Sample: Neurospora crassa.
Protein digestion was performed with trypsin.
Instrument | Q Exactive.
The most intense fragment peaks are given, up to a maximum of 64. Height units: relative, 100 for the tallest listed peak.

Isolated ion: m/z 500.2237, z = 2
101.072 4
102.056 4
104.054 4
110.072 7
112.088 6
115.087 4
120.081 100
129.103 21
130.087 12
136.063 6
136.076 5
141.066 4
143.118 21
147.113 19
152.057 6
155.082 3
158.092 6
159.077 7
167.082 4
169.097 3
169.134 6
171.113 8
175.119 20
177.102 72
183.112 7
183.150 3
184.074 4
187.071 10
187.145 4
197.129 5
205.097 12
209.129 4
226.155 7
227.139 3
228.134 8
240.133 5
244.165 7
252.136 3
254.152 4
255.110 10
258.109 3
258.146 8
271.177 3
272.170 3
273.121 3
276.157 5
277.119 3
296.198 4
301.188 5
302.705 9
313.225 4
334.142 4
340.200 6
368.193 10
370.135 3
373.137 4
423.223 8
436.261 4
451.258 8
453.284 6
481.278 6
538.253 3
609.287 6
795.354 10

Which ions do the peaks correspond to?
y1 = 147.113; y2 = 276.157; y3 = 423.223; y4 = 538.253; y5 = 609.287; y7 = 795.354; b2 = 205.097; y1-18 = 129.103; y1-17 = 130.087; y2-18 = 258.146; a2 = 177.102; GE-28 internal = 159.077; GE internal = 187.071; GEA internal = 258.109; FE internal = 277.119; FGE internal = 334.142; GEAD internal = 373.137; imm(E) = 102.056; imm(F) = 120.081

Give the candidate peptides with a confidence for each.
- GFGEADFEK [confident, 99%]

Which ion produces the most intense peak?
The ion imm(F) gives the peak at m/z 120.081; it corresponds to the immonium ion of phenylalanine.

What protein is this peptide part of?
Serine hydroxymethyltransferase, cytosolic (for, P34898), residues 404 to 412.